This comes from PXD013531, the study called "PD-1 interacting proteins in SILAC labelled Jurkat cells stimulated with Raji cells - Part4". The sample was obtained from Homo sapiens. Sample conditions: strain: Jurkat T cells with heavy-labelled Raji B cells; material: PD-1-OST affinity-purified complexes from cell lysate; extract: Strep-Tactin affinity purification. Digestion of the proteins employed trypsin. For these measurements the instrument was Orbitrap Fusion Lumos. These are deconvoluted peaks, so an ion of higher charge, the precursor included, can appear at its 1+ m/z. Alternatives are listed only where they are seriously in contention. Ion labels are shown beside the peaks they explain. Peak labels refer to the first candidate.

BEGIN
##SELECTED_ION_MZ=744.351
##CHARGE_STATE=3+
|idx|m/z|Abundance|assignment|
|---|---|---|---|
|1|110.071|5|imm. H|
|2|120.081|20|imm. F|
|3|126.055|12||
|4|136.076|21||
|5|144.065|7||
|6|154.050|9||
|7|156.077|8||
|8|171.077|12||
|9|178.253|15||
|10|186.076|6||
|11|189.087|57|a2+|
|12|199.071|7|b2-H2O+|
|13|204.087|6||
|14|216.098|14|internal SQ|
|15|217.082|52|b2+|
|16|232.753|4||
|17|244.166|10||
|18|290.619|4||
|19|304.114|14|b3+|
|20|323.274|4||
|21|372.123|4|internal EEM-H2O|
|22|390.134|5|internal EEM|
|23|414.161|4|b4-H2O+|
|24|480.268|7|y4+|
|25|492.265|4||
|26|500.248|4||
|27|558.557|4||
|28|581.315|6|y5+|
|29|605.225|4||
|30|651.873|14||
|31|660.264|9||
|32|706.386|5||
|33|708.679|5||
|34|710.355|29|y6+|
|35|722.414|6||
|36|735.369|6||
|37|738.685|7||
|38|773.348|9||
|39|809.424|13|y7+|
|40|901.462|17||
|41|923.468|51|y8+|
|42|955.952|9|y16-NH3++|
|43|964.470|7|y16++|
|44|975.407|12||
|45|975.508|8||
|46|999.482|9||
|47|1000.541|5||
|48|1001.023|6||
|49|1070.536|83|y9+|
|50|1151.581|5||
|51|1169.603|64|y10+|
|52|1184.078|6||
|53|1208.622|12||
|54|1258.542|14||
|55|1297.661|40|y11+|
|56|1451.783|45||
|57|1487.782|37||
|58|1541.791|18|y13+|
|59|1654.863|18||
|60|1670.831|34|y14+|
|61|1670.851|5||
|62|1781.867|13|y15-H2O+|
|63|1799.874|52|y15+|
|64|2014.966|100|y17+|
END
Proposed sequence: SESQEEMLQVFNVETHTSK[Label:13C(6)15N(2)]
Conf.: 0.99
Calculated mass: 2230.0303 Da | Share of listed intensity explained: 64% | Bond coverage: 13 of 18 | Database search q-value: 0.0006